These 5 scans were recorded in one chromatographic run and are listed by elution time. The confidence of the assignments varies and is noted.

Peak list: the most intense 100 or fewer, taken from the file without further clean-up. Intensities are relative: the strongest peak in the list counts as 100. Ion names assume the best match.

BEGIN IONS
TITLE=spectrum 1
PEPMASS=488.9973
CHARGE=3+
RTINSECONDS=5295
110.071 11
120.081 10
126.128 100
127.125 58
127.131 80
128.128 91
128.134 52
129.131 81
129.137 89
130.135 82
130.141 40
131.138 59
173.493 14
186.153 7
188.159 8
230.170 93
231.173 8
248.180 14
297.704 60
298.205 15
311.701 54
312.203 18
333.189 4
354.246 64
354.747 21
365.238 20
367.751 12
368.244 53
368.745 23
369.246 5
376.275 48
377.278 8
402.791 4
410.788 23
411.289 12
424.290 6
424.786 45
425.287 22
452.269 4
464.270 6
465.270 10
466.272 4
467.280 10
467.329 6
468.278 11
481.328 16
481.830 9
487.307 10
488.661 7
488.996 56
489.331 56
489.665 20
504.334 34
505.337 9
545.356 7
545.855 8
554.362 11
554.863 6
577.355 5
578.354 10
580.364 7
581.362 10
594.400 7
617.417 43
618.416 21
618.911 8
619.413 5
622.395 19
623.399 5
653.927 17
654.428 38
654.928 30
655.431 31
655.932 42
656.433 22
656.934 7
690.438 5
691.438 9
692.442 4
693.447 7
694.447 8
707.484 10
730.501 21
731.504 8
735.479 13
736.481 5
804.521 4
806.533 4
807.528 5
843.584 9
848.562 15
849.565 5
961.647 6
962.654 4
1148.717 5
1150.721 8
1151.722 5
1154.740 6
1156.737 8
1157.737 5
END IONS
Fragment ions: [(376.275, "y1 +K(tmt)"), (504.334, "y3 +AG"), (617.417, "y4 +L"), (730.501, "y5 +L"), (843.584, "y6 +L"), (622.395, "b3 +(tmt)-RHV"), (311.701, "b3(2+)"), (735.479, "b4 +L"), (368.244, "b4(2+)"), (848.562, "b5 +L"), (424.786, "b5(2+)"), (961.647, "b6 +L"), (481.328, "b6(2+)"), (545.356, "b8(2+) +AG"), (487.307, "y3-NH3"), (594.400, "a3"), (707.484, "a4"), (488.996, "parent(3+)"), (110.071, "H immonium"), (230.170, "tag ion"), (126.128, "reporter"), (127.125, "reporter"), (127.131, "reporter"), (128.128, "reporter"), (128.134, "reporter"), (129.131, "reporter"), (129.137, "reporter"), (130.135, "reporter"), (130.141, "reporter"), (131.138, "reporter"), (231.173, "tag ion M+1"), (312.203, "b3(2+) M+1"), (368.745, "b4(2+) M+1"), (369.246, "b4(2+) M+2"), (377.278, "y1 M+1"), (425.287, "b5(2+) M+1"), (481.830, "b6(2+) M+1"), (489.331, "parent(3+) M+1"), (489.665, "parent(3+) M+2"), (505.337, "y3 M+1"), (545.855, "b8(2+) M+1"), (618.416, "y4 M+1"), (623.399, "b3 M+1"), (731.504, "y5 M+1"), (736.481, "b4 M+1"), (849.565, "b5 M+1"), (962.654, "b6 M+1")]
Putative IDs:
1. (tmt)-RHVLLLAGK(tmt) (0.98)
Modifications: a TMT 6/10/11-plex tag on the N-terminus and a TMT 6/10/11-plex tag on K9; Precursor neutral mass: 1463.970 Da; Specificity: one end was not made by the enzyme

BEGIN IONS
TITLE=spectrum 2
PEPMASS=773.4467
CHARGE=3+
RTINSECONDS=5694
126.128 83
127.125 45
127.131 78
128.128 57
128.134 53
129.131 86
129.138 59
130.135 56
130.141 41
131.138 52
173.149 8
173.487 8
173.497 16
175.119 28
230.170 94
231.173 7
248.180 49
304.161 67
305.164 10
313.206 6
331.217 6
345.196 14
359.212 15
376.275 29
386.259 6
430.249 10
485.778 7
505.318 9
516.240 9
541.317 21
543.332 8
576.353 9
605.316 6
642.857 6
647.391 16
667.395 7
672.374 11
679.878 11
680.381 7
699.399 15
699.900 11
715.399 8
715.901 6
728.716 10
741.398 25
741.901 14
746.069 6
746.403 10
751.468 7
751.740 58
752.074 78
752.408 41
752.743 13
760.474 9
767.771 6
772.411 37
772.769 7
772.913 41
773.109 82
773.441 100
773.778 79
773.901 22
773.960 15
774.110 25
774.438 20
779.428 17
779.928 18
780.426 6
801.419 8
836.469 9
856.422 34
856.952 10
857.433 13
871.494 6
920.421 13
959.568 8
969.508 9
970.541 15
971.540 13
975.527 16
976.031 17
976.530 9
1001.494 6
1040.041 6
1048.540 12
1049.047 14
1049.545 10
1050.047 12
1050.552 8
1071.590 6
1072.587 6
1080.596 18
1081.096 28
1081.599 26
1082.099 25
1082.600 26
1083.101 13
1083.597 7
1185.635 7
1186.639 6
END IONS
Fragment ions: [(376.275, "y1 +K(tmt)"), (505.318, "y2 +E"), (576.353, "y3 +A"), (647.391, "y4 +A"), (760.474, "y5 +I"), (959.568, "y7 +AQ"), (359.212, "b1 +(tmt)-E"), (430.249, "b2 +A"), (543.332, "b3 +L"), (672.374, "b4 +E"), (801.419, "b5 +E"), (1001.494, "b7 +AE"), (679.878, "b8(2+) +K(tmt)"), (715.399, "b9(2+) +A"), (779.428, "b10(2+) +Q"), (871.494, "b12(2+) +IA"), (331.217, "a1"), (773.109, "parent(3+)"), (230.170, "tag ion"), (126.128, "reporter"), (127.125, "reporter"), (127.131, "reporter"), (128.128, "reporter"), (128.134, "reporter"), (129.131, "reporter"), (129.138, "reporter"), (130.135, "reporter"), (130.141, "reporter"), (131.138, "reporter"), (231.173, "tag ion M+1"), (680.381, "b8(2+) M+1"), (715.901, "b9(2+) M+1"), (773.441, "parent(3+) M+1"), (773.778, "parent(3+) M+2"), (774.110, "parent(3+) M+3"), (779.928, "b10(2+) M+1"), (780.426, "b10(2+) M+2")]
Putative IDs:
1. (tmt)-EALEEAEK(tmt)AQIAAEK(tmt) as its M+1 isotope (0.99)
Modifications: a TMT 6/10/11-plex tag on the N-terminus, a TMT 6/10/11-plex tag on K8 and a TMT 6/10/11-plex tag on K15; Precursor neutral mass: 2317.318 Da (M+1 peak)

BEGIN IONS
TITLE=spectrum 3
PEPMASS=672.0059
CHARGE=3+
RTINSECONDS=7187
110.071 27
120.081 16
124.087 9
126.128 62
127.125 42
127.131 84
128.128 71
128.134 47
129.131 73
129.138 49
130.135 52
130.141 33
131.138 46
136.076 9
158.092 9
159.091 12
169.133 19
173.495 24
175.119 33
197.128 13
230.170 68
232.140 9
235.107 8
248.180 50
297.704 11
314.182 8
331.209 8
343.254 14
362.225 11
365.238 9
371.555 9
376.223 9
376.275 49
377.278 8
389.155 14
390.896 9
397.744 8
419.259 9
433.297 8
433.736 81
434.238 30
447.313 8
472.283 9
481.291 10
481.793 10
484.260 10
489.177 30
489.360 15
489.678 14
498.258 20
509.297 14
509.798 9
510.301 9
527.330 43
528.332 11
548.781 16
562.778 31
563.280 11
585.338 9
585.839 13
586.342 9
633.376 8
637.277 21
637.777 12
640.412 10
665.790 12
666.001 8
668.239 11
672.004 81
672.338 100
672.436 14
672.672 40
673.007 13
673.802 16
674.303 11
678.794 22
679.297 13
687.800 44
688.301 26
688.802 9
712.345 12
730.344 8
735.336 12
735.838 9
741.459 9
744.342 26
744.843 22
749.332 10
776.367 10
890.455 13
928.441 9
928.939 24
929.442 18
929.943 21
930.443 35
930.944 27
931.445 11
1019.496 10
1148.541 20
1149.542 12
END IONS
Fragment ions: [(175.119, "y1 +R"), (776.367, "y7"), (343.254, "b1 +(tmt)-L"), (158.092, "y1-NH3"), (120.081, "F immonium"), (159.091, "W immonium"), (230.170, "tag ion"), (126.128, "reporter"), (127.125, "reporter"), (127.131, "reporter"), (128.128, "reporter"), (128.134, "reporter"), (129.131, "reporter"), (129.138, "reporter"), (130.135, "reporter"), (130.141, "reporter"), (131.138, "reporter")]
Putative IDs:
1. (tmt)-LPSSSSGDQFGSGDWVR as its M+3 isotope (0.75)
Precursor neutral mass: 2012.996 Da (M+3 peak)

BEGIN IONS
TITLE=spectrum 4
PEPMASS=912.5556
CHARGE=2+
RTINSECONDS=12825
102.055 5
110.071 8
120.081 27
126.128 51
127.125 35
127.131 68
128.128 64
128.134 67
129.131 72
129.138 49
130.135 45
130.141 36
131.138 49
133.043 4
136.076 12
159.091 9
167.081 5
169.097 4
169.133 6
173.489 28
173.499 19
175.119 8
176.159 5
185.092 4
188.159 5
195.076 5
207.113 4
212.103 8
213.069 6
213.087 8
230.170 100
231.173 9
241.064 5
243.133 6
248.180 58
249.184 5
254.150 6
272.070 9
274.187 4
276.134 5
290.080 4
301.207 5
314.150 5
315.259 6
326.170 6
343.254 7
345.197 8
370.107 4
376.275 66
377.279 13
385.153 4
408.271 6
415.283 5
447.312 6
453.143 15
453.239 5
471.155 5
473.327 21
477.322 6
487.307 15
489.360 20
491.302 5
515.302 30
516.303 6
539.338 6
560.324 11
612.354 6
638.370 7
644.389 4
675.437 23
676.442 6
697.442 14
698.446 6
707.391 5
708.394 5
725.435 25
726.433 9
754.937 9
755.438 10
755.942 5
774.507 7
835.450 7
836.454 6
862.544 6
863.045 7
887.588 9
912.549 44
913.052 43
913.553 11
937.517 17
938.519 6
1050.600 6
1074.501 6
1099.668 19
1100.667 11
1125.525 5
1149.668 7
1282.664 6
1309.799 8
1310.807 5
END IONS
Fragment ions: [(376.275, "y1 +K(tmt)"), (489.360, "y2 +L"), (675.437, "y3 +W"), (774.507, "y4 +V"), (887.588, "y5 +I"), (1099.668, "y7 +PD"), (1309.799, "y9 +PI"), (515.302, "b2 +(tmt)-GK(succ)"), (612.354, "b3 +P"), (725.435, "b4 +I"), (937.517, "b6 +PD"), (1050.600, "b7 +I"), (1149.668, "b8 +V"), (487.307, "a2"), (697.442, "a4"), (912.549, "parent(2+)"), (326.170, "int. IPD"), (159.091, "W immonium"), (230.170, "tag ion"), (126.128, "reporter"), (127.125, "reporter"), (127.131, "reporter"), (128.128, "reporter"), (128.134, "reporter"), (129.131, "reporter"), (129.138, "reporter"), (130.135, "reporter"), (130.141, "reporter"), (131.138, "reporter"), (231.173, "tag ion M+1"), (377.279, "y1 M+1"), (516.303, "b2 M+1"), (676.442, "y3 M+1"), (698.446, "a4 M+1"), (726.433, "b4 M+1"), (913.052, "parent(2+) M+1"), (913.553, "parent(2+) M+2"), (938.519, "b6 M+1"), (1100.667, "y7 M+1"), (1310.807, "y9 M+1")]
Putative IDs:
1. (tmt)-GK(succ)PIPDIVWLK(tmt) (0.90)
Modifications: a TMT 6/10/11-plex tag on the N-terminus, succinylation on K2 and a TMT 6/10/11-plex tag on K11; Precursor neutral mass: 1823.097 Da

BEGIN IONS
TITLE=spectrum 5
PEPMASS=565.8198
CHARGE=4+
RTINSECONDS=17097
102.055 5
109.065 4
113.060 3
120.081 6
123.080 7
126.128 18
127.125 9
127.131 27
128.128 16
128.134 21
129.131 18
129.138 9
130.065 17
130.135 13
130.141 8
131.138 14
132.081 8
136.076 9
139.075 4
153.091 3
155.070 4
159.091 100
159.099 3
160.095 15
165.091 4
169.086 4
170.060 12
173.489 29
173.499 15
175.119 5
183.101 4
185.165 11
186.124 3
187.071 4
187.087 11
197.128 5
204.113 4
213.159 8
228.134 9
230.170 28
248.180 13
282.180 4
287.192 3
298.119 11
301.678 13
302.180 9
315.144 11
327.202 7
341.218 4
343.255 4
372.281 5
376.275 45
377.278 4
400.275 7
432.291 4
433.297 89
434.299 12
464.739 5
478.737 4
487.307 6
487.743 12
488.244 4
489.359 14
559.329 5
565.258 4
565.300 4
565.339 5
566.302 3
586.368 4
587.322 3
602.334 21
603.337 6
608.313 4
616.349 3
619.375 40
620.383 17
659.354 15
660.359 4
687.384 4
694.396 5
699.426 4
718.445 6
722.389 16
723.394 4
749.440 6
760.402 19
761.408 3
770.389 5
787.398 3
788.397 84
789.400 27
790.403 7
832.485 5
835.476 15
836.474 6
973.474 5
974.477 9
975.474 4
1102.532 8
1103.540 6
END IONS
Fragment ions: [(376.275, "y1 +K(tmt)"), (433.297, "y2 +G"), (619.375, "y3 +W"), (718.445, "y4 +V"), (832.485, "y5 +N"), (287.192, "b1 +(tmt)-G"), (400.275, "b2 +L"), (487.307, "b3 +S"), (602.334, "b4 +D"), (659.354, "b5 +G"), (788.397, "b6 +E"), (974.477, "b7 +W"), (1102.532, "b8 +Q"), (301.678, "y3-NH3(2+)"), (770.389, "b6-H2O"), (372.281, "a2"), (760.402, "a6"), (185.165, "int. LV-CO"), (187.071, "int. GE"), (213.159, "int. LV"), (228.134, "int. LN"), (315.144, "int. WQ"), (327.202, "int. VLN"), (341.218, "int. QLV"), (102.055, "E immonium"), (159.091, "W immonium"), (230.170, "tag ion"), (126.128, "reporter"), (127.125, "reporter"), (127.131, "reporter"), (128.128, "reporter"), (128.134, "reporter"), (129.131, "reporter"), (129.138, "reporter"), (130.135, "reporter"), (130.141, "reporter"), (131.138, "reporter"), (160.095, "W immonium M+1"), (302.180, "y3-NH3(2+) M+1"), (377.278, "y1 M+1"), (434.299, "y2 M+1"), (603.337, "b4 M+1"), (620.383, "y3 M+1"), (660.359, "b5 M+1"), (761.408, "a6 M+1"), (789.400, "b6 M+1"), (790.403, "b6 M+2"), (975.474, "b7 M+1"), (1103.540, "b8 M+1")]
Putative IDs:
1. (tmt)-GLSDGEWQLVLNVWGK(tmt) as its M+1 isotope (0.99)
Modifications: a TMT 6/10/11-plex tag on the N-terminus and a TMT 6/10/11-plex tag on K16; Precursor neutral mass: 2259.250 Da (M+1 peak)

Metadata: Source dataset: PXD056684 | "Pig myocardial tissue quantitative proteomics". Organism of origin: Sus scrofa domesticus. The sample: strain: Large White; material: myocardial tissue. The digestion used trypsin. The instrument was Orbitrap Fusion, and the fragmentation method was HCD.